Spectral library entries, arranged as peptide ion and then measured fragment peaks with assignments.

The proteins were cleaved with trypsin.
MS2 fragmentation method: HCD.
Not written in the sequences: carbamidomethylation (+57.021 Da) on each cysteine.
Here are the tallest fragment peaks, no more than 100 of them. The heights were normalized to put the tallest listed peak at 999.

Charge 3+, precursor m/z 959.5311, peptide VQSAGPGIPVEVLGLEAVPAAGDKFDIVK
1160.632 [999] y11
228.134 [280] b2
1084.605 [259] y21(2+)+i
710.383 [207] b8
580.819 [204] y11(2+)
425.241 [178] PVEV internal
326.172 [177] PVE internal
1014.526 [170]
1084.107 [162] y21(2+)
908.508 [162]
1629.887 [154] y16
1330.738 [129] y13
915.461 [125]
837.472 [122]
1259.699 [122] y12
315.166 [121] b3
1460.783 [121] y14+i
483.257 [110]
692.377 [109] b8-18
749.456 [107] y6
2168.226 [107]
538.324 [107] PVEVL internal
211.108 [103] b2-17
1459.782 [101] y14
1218.184 [99] y24(2+)+i
297.192 [90]
595.348 [86] PVEVLG internal
921.508 [86] y8
708.431 [84]
802.374 [82]
297.156 [82] b3-18
1742.971 [80] y17
455.263 [80]
1247.190 [79]
1246.704 [75] y25(2+)+i
1007.580 [74]
2167.232 [72]
693.369 [66]
465.242 [58]
368.190 [55] b4-18
992.540 [52] y9
682.390 [50] a8
1573.863 [49] y15+i
540.271 [49]
443.223 [47] b5
325.187 [47] GPGI internal
1142.623 [45] y11-18
1217.688 [44] y24(2+)
420.223 [44]
169.134 [42] PV-28 internal
1246.197 [42] y25(2+)
1035.556 [41] b11
621.361 [41] y5
680.436 [40]
335.135 [40]
240.170 [40]
593.317 [39]
368.233 [39]
197.129 [39] PV internal
1572.871 [39] y15
216.098 [39] QS internal
986.545 [38]
583.341 [38]
1063.595 [36]
155.082 [36] GP internal
481.205 [35]
594.286 [34]
495.295 [32]
412.185 [32] PAAGD internal
194.081 [32]
1325.232 [32] y27(2+)
484.268 [31]
2170.189 [31]
397.243 [31]
396.226 [31]
300.156 [31] GLE internal
1842.032 [31] y18
611.317 [31]
268.166 [30] PGI internal
862.502 [30]
172.108 [30]
359.266 [29] y3
1134.614 [29] b12
352.163 [29]
212.104 [29] GPG internal
1304.722 [29] b14
652.865 [28]
510.331 [28]
1972.092 [28]
200.139 [28] a2
568.313 [27]
371.194 [27] GLEA internal
846.439 [27]
370.173 [27]
687.350 [26]
1064.575 [25]
567.811 [25]
512.304 [24]
795.430 [24]
327.130 [24]
Reliability: very high

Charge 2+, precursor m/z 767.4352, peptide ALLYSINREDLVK
342.157 [999]
1175.604 [633] b10
185.128 [574] b2
1073.593 [501] y9
1236.654 [473] y10
1288.688 [429] b11
1078.466 [423]
147.113 [395] y1
157.133 [368] a2
324.145 [337]
1092.475 [335]
1387.755 [262] b12
330.166 [259]
298.213 [241] b3
201.123 [235] SI internal
1028.475 [229]
173.129 [204] SI-28 internal
1350.753 [191]
991.483 [181]
675.373 [180] y11(2+)
1349.733 [169] y11
246.181 [158] y2
618.836 [153] y10(2+)
359.262 [147] y3
878.385 [143]
1359.755 [140] a12
223.155 [135]
873.482 [131] y7
715.336 [131]
1080.504 [130]
746.379 [119]
1104.568 [109]
986.556 [106] y8
455.239 [105]
505.193 [104]
640.261 [102]
574.289 [102]
1203.639 [97]
1219.640 [94] y10-17
1029.490 [87]
249.160 [85]
411.224 [84]
1091.559 [81]
1180.605 [81]
668.257 [79]
1090.559 [78]
477.195 [71]
1056.567 [50] y9-17
327.134 [47]
759.434 [47] y6
185.164 [46] LV-28 internal
253.189 [45]
546.740 [45]
248.160 [42]
731.913 [41] y12(2+)
880.408 [41]
1191.569 [40]
588.307 [40] b10(2+)
879.415 [39]
874.474 [38]
993.478 [36]
214.118 [35]
859.441 [33]
1149.560 [33]
724.404 [31]
1144.577 [31]
628.309 [31]
829.426 [30]
623.239 [30]
1060.592 [29]
758.942 [29]
228.136 [29] IN internal
1023.545 [28]
284.196 [28]
737.361 [27]
831.310 [27]
251.151 [27]
298.165 [26]
975.496 [25]
915.376 [25]
175.118 [24]
244.095 [23]
367.237 [22]
213.159 [22] LV internal
260.198 [22]
427.244 [21]
502.040 [21]
199.179 [20]
261.232 [20]
204.310 [20]
243.134 [20]
226.082 [19]
147.102 [19]
198.086 [15]
Reliability: very high